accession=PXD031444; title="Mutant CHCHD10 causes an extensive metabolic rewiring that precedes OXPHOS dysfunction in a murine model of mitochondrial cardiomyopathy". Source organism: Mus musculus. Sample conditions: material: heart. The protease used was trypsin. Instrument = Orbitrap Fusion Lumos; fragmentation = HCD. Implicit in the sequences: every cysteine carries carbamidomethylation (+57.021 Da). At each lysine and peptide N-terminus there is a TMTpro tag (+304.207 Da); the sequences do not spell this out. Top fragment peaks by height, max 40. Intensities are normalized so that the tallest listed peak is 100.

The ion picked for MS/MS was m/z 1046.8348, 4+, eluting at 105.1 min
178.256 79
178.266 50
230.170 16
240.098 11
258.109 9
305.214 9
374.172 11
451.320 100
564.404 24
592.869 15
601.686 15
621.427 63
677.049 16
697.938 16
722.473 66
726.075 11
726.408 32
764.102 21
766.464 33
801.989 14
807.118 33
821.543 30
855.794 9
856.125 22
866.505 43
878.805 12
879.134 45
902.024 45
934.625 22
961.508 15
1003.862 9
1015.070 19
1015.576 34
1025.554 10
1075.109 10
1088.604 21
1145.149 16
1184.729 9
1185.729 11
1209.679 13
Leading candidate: TKQFAPIHAEAPEFIEM(ox)SVEQEILVTGIK
Match probability: 99%
PTMs: oxidation on M17
Matched intensity: 68%
Bond coverage: 17 of 28
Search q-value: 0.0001
Protein's organism: Mus musculus
Observed mass: 4183.310 Da
Order taken from the database: T1-A5, P6-I7, P12-E13, S18-I23
Peak labels: y1 +K (451.320), y2 +I (564.404), y3 +G (621.427), y4 +T (722.473), y5 +V (821.543), y6 +L (934.625), b5 (1184.729), b5++ (592.869), b7++ +PI (697.938), b8++ +H (766.464), b9++ +A (801.989), b10++ +E (866.505), b11++ +A (902.024), b11+++ (601.686), b13++ +PE (1015.070), b13+++ (677.049), b14++ +F (1088.604), b14+++ (726.075), b15++ +I (1145.149), b16++ +E (1209.679), b17+++ +M(ox) (855.794), EQ-H2O internal (240.098), EQ internal (258.109), PEF internal (374.172), whole tag (305.214), b17+++ isotope (856.125), b13++ isotope (1015.576), b5 isotope (1185.729)